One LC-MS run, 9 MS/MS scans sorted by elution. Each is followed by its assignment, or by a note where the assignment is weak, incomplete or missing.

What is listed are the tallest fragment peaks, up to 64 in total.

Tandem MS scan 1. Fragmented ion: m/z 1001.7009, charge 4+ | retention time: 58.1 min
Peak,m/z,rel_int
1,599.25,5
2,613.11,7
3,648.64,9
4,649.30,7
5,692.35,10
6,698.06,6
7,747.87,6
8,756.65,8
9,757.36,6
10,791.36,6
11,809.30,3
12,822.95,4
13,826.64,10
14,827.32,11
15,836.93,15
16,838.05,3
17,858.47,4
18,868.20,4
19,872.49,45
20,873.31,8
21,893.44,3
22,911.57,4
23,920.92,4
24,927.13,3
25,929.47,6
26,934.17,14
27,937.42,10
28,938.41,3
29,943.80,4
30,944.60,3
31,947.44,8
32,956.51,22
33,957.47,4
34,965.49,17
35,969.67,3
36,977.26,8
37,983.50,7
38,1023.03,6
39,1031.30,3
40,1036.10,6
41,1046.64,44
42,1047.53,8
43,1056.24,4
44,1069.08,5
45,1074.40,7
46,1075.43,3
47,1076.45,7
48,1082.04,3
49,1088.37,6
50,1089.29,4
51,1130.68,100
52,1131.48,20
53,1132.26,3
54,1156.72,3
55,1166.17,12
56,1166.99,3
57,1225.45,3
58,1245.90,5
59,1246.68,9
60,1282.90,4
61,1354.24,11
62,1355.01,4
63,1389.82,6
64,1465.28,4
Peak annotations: y(3) 649.30, y(4) 809.30, y(6) 937.42, y(7) 1074.40, y(15)++ 934.17, y(16)++ 969.67, y(18)++ 1046.64, y(19)++ 1082.04, y(20)++ 1130.68, y(21)++ 1166.17, y(24)++ 1354.24, y(25)++ 1389.82, b(6) 1031.30, b(7) 1088.37, b(8) 1225.45, b(9)++ 648.64, b(11)++ 756.65, b(12)++ 836.93, b(13)++ 872.49, b(15)++ 956.51, b(18)++ 1069.08, b(26)++ 1465.28, b(26)+++ 977.26, y(4)-H2O 791.36, b(10)++ or y(18)-H2O+++ 692.35, y(6) isotope 938.41, y(7) isotope 1075.43, b(7) isotope 1089.29
ID: (+229.16)-GNC(+57.02)FC(+57.02)YGHASEC(+57.02)APAPGAPAHAEGMVHGAC(+57.02)IC(+57.02)K(+229.16) via the M+1 peak
P(correct): 0.99
Not ruled out: none found
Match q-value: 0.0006 | Measured neutral mass: 4002.774 Da (M+1 peak)

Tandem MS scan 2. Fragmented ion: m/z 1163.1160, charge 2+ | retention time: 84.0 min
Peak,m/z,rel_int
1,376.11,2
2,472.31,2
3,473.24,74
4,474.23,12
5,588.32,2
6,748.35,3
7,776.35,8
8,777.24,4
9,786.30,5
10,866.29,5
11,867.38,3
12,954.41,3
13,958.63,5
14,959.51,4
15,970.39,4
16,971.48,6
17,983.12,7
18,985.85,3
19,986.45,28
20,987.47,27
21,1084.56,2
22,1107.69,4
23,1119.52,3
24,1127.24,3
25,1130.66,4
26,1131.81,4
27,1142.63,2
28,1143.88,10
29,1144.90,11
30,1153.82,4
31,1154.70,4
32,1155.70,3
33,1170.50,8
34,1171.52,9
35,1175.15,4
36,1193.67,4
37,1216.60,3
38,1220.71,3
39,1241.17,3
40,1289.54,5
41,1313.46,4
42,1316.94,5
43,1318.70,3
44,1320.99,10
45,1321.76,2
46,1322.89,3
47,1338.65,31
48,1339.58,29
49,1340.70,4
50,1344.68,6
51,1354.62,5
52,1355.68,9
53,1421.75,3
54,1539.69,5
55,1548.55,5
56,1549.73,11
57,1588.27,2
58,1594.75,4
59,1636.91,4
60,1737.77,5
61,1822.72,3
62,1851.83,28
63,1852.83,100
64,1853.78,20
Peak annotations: y(1) 376.11, y(2) 473.24, y(3) 588.32, y(5) 786.30, y(7) 970.39, y(11) 1338.65, b(6) 776.35, b(8) 986.45, b(10) 1170.50, b(12) 1354.62, b(17) 1851.83, a(6) 748.35, a(10) 1142.63, y(2) isotope 474.23, b(6) isotope 777.24, y(11) isotope 1339.58
ID: (+229.16)-MGPSSSPIPSPSPSPTDPK(+229.16) via the M+1 peak
P(correct): 0.99
Not ruled out: none found
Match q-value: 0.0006 | Measured neutral mass: 2324.217 Da (M+1 peak)

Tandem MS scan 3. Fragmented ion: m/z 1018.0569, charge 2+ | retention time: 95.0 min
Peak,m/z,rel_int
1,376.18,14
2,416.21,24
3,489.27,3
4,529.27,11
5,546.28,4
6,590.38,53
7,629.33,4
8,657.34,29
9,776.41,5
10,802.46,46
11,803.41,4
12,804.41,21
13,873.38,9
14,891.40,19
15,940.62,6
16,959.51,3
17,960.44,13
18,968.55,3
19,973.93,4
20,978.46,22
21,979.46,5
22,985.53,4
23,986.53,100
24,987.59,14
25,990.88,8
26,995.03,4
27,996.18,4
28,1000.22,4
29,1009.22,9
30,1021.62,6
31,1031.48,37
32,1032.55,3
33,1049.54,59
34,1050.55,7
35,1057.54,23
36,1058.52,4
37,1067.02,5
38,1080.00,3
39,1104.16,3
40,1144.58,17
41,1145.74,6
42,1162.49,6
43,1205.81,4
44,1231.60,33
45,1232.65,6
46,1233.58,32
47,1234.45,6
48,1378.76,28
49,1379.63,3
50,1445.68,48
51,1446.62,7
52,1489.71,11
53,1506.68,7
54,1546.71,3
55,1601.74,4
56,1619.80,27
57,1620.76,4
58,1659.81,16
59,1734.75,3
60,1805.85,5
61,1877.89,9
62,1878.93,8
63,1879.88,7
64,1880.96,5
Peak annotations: y(1) 376.18, y(2) 489.27, y(3) 590.38, y(5) 802.46, y(7) 986.53, y(8) 1057.54, y(9) 1144.58, y(10) 1231.60, y(11) 1378.76, y(12) 1506.68, y(13) 1619.80, y(14) 1734.75, b(2) 416.21, b(3) 529.27, b(4) 657.34, b(5) 804.41, b(6) 891.40, b(7) 978.46, b(8) 1049.54, b(9) 1162.49, b(10) 1233.58, b(12) 1445.68, b(13) 1546.71, b(14) 1659.81, y(7)-H2O 968.55, y(12)-NH3 1489.71, y(13)-H2O 1601.74, b(6)-H2O 873.38, b(7)-H2O 960.44, b(8)-H2O 1031.48, a(4) 629.33, a(5) 776.41, p-H2O++ 1009.22, y(5) isotope 803.41, b(7) isotope 979.46, y(7) isotope 987.59, b(8) isotope 1050.55, y(8) isotope 1058.52, y(9) isotope 1145.74, y(10) isotope 1232.65, b(10) isotope 1234.45, y(11) isotope 1379.63, b(12) isotope 1446.62, y(13) isotope 1620.76
ID: (+229.16)-ADLQFSSAP(+15.99)APDTLK(+229.16)
P(correct): 0.90
Not ruled out: none found
Measured neutral mass: 2034.099 Da

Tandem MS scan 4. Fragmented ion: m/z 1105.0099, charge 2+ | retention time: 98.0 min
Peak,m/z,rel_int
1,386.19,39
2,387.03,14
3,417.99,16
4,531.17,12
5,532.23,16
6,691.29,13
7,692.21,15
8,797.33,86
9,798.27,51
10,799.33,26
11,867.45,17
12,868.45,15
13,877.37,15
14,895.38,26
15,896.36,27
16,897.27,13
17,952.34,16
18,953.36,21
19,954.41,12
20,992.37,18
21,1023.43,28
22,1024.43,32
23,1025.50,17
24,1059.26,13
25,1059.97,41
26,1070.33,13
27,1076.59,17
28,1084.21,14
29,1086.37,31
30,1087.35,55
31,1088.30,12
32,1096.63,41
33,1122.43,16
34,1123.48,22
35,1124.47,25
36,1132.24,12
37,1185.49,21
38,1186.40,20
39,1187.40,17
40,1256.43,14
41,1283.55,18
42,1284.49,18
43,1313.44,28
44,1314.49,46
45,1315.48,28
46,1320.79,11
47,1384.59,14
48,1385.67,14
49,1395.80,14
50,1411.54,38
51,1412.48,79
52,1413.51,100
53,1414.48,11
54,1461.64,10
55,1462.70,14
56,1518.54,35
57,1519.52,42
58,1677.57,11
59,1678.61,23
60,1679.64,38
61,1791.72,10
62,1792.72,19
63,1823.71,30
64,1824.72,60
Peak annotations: none made
ID: no peptide assigned
Measured neutral mass: 2208.005 Da

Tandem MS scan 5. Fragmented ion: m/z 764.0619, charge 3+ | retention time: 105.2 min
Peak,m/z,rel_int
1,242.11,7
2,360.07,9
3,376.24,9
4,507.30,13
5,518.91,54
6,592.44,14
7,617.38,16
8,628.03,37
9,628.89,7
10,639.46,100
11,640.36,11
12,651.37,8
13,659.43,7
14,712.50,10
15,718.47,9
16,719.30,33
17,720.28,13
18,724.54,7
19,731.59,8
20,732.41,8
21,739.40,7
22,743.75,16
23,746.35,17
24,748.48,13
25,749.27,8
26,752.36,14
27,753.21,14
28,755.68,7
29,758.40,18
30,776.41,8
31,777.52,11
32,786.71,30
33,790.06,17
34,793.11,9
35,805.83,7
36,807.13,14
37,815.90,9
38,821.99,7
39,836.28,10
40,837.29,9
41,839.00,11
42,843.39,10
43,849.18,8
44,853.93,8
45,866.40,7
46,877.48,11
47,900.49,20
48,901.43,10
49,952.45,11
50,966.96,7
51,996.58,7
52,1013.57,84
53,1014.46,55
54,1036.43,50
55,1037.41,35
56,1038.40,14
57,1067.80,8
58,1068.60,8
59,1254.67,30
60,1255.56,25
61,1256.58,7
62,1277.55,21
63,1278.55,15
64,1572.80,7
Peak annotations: y(7) 719.30, y(7)++ 360.07, y(8) 866.40, y(10) 1036.43, y(10)++ 518.91, y(13) 1277.55, y(13)++ 639.46, y(15)++ 724.54, b(8) 900.49, b(9) 1013.57, b(9)++ 507.30, b(11)++ 592.44, b(12) 1254.67, b(12)++ 628.03, b(15)++ 786.71, b(9)-NH3 996.58, b(15)-H2O++ 777.52, b(7) or b(16)++ 843.39, p-H2O+++ 758.40, y(7) isotope 720.28, b(8) isotope 901.43, b(9) isotope 1014.46, y(10) isotope 1037.41, b(12) isotope 1255.56, y(13) isotope 1278.55
ID: (+229.16)-VGVSGDVGLP(+15.99)GAP(+15.99)GFP(+15.99)GVAGM(+15.99)R
P(correct): 0.40
Not ruled out: none found
Measured neutral mass: 2289.164 Da

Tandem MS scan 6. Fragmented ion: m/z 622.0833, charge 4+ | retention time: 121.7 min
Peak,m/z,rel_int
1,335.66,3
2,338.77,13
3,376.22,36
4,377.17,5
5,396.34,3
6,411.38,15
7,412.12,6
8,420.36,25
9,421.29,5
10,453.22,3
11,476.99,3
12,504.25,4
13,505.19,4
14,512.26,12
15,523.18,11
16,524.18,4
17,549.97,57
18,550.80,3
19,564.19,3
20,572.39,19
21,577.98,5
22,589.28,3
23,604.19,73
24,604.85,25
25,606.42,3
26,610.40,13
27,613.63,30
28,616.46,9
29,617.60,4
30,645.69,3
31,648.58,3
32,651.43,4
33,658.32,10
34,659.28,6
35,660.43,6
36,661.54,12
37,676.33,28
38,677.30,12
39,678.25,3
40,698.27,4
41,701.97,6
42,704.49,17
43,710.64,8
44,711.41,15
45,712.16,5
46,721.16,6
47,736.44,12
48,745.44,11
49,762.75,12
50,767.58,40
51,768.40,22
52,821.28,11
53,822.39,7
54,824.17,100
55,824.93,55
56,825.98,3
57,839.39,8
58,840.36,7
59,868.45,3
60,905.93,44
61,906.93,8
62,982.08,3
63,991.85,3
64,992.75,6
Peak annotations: y(1) 376.22, y(4) 676.33, y(4)++ 338.77, y(5) 839.39, y(5)++ 420.36, b(12)++ 767.58, b(13)++ 824.17, b(14)++ 905.93, y(4)-H2O 658.32, y(13)++ or y(5)-H2O 821.28, y(1) isotope 377.17, y(4)-H2O isotope 659.28, y(4) isotope 677.30
ID: (+229.16)-ITFRPDSADGMLLYNGQ(+0.98)K(+229.16)
P(correct): 0.45
Not ruled out: (+229.16)-ITFRPDSADGMLLYN(+0.98)GQK(+229.16) [0.45]
Measured neutral mass: 2484.304 Da

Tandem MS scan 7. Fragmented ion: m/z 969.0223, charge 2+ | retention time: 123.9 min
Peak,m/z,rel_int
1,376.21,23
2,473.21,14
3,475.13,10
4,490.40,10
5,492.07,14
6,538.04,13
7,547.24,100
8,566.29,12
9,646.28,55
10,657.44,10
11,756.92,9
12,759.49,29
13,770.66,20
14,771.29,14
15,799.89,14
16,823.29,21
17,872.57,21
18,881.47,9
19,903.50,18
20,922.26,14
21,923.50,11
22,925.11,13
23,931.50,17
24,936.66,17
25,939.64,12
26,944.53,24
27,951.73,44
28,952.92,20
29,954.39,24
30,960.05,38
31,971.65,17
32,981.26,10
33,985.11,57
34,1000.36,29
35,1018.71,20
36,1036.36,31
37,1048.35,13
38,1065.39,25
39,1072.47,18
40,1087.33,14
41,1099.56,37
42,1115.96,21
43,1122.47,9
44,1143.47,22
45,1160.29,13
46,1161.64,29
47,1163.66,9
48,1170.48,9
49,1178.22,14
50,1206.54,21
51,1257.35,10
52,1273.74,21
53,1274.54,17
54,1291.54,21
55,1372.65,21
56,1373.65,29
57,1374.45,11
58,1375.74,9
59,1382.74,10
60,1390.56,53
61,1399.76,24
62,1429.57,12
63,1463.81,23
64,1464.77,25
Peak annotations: y(1) 376.21, y(3) 547.24, y(4) 646.28, y(5) 759.49, y(6) 872.57, y(7) 971.65, y(8) 1099.56, y(11) 1399.76, b(4) 538.04, b(9) 1065.39, b(11) 1291.54, b(12) 1390.56, y(2)-NH3 473.21, y(11)-NH3 1382.74, b(9)-NH3 1048.35, b(12)-H2O 1372.65, b(12)-NH3 1373.65, b(13)-H2O 1429.57, p-H2O++ 960.05
ID: TYSWDNAQVILVGNK(+229.16)
P(correct): 0.50
Not ruled out: TYSWDNAQVLLVGNK(+229.16) [0.50]
Measured neutral mass: 1936.030 Da

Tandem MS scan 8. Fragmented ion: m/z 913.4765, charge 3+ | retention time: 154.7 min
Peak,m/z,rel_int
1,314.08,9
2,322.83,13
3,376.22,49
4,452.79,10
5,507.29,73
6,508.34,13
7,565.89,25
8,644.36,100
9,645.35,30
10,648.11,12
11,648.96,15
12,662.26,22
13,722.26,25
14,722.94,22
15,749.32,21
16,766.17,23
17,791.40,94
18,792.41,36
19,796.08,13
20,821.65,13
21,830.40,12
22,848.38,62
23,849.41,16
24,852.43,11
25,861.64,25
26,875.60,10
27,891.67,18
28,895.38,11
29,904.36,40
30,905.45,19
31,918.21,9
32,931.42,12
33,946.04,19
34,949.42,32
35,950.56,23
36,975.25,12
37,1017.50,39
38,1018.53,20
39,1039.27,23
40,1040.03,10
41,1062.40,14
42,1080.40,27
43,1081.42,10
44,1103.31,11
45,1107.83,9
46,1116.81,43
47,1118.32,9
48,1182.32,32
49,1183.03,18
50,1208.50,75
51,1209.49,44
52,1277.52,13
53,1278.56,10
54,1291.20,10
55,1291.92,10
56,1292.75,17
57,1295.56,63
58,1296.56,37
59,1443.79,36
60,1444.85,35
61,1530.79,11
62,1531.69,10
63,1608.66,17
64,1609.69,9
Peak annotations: y(1) 376.22, y(2) 507.29, y(3) 644.36, y(3)++ 322.83, y(4) 791.40, y(5) 904.36, y(5)++ 452.79, y(6) 1017.50, y(7)++ 565.89, y(10) 1443.79, y(10)++ 722.26, y(11) 1530.79, y(11)++ 766.17, y(13)++ 895.38, y(14)++ 946.04, b(4) 662.26, b(5) 749.32, b(6) 848.38, b(7) 949.42, b(8) 1080.40, b(9) 1208.50, b(10) 1295.56, b(13) 1608.66, b(14)++ 861.64, b(15)++ 918.21, b(18)++ 1116.81, b(19)++ 1182.32, b(7)-H2O 931.42, b(8)-H2O 1062.40, b(10)-H2O 1277.52, b(14)-H2O++ 852.43, b(6)-H2O or y(12)++ 830.40, y(16)++ or b(17)-H2O++ 1039.27, y(2) isotope 508.34, y(3) isotope 645.35, y(4) isotope 792.41, b(6) isotope 849.41, y(5) isotope 905.45, b(7) isotope 950.56, y(6) isotope 1018.53, b(8) isotope 1081.42, b(9) isotope 1209.49, b(10)-H2O isotope 1278.56, b(10) isotope 1296.56, y(10) isotope 1444.85, y(11) isotope 1531.69, b(13) isotope 1609.69
ID: (+229.16)-DTSESVTMQSPTDILLFHMK(+229.16)
P(correct): 0.99
Not ruled out: none found
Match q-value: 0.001 | Measured neutral mass: 2737.408 Da | Specificity: one end was not made by the enzyme

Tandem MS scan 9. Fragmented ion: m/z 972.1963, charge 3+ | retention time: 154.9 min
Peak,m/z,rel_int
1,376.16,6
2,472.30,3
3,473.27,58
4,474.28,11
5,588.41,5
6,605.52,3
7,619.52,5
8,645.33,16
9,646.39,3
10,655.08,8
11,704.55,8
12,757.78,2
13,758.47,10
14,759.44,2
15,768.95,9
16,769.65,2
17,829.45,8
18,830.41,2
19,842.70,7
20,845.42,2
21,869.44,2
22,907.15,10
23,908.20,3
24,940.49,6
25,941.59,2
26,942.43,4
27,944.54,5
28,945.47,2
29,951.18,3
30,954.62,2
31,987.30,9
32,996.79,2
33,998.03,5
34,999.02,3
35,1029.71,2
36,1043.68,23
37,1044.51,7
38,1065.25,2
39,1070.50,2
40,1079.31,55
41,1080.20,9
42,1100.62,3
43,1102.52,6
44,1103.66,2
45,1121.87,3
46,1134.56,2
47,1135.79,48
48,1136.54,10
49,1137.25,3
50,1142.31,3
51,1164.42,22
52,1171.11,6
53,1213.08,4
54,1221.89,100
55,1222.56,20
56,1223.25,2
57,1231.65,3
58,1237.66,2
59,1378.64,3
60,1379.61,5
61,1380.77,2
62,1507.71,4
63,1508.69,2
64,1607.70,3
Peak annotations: y(1) 376.16, y(2) 473.27, y(3) 588.41, y(5) 758.47, y(6) 829.45, y(7) 942.43, y(8) 1102.52, y(9) 1231.65, y(10) 1378.64, y(11) 1507.71, b(6) 845.42, b(7) 944.54, b(9) 1100.62, b(10) 1237.66, b(11)++ 655.08, b(12)++ 704.55, b(13)++ 768.95, b(14)++ 842.70, b(15)++ 907.15, b(16)++ 987.30, b(18)++ 1079.31, b(20)++ 1164.42, b(21)++ 1221.89, y(4) or b(4) 645.33, b(17)++ or b(8) 1043.68, y(19)++ or b(19)++ 1135.79, y(2) isotope 474.28, y(5) isotope 759.44, y(6) isotope 830.41, b(7) isotope 945.47, y(8) isotope 1103.66, y(11) isotope 1508.69
ID: (+229.16)-TSVQTVVVGHAVEFEC(+57.02)LALGDPK(+229.16)
P(correct): 0.99
Not ruled out: none found
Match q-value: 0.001 | Measured neutral mass: 2913.567 Da

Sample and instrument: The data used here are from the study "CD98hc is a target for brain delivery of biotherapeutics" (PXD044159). The sample was sourced from Homo sapiens. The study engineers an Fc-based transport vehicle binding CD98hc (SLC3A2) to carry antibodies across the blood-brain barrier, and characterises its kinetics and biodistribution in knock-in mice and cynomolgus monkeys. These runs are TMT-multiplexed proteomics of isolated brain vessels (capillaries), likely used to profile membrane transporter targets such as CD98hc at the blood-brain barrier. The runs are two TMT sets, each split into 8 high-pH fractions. Digested with trypsin. Instrument: Orbitrap Fusion, CID. MS2 resolution: low (0.5 m/z tolerance).